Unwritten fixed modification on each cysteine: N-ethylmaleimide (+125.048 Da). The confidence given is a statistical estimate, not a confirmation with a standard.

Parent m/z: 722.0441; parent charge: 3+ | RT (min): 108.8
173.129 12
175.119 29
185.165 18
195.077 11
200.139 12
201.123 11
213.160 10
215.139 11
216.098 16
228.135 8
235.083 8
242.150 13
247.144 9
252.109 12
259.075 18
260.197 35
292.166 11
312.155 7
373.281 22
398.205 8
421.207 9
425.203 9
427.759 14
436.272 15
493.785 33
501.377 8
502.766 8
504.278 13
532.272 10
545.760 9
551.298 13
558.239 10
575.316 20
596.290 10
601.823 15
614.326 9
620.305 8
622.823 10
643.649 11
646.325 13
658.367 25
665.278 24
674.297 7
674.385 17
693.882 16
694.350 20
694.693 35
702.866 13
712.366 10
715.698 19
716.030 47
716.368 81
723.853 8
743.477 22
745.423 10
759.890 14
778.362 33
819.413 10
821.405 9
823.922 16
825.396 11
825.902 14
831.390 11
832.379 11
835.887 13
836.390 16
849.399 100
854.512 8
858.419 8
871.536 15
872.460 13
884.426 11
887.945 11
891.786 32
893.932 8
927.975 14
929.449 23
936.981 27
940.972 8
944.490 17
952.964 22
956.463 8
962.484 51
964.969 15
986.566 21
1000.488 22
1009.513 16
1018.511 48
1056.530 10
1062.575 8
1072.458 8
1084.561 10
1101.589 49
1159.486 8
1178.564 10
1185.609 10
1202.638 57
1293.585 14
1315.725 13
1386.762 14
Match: KYEEDLALTDDQNQKLLK
Certainty: 0.99
Modified residues: none | Molecular formula: C94H154N24O34 | Theoretical neutral mass: 2163.1059 Da | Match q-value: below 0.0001 | Neutral mass: 2163.110 Da
Peak labels: 215.139 (internal LT) | 260.197 (y2) | 292.166 (b2) | 373.281 (y3) | 421.207 (b3) | 425.203 (b7 2+) | 427.759 (y7-NH3 2+) | 436.272 (y7 2+) | 493.785 (y8 2+) | 501.377 (y4) | 532.272 (b9 2+) | 551.298 (y9 2+) | 601.823 (y10 2+) | 658.367 (y11 2+) | 665.278 (b5) | 693.882 (y12 2+) | 716.368 (prec-NH3 3+) | 743.477 (y6) | 778.362 (b6) | 821.405 (a7) | 831.390 (b7-H2O) | 832.379 (b14 2+) | 849.399 (b7) | 854.512 (y7-NH3) | 871.536 (y7) | 872.460 (y15 2+) | 927.975 (y16-H2O 2+) | 936.981 (y16 2+) | 952.964 (b16 2+) | 962.484 (b8) | 986.566 (y8) | 1009.513 (b17 2+) | 1018.511 (y17 2+) | 1084.561 (y9-NH3) | 1101.589 (y9) | 1178.564 (b10) | 1185.609 (y10-NH3) | 1202.638 (y10) | 1293.585 (b11) | 1315.725 (y11) | 1386.762 (y12)

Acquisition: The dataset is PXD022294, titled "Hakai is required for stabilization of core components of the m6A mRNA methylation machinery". The sample comes from Drosophila melanogaster. Recorded for this sample: strain: S2R+; material: cells; genotype: control knockdown (lacZ dsRNA). Proteins were digested with trypsin. Acquisition: HCD on Q Exactive Plus.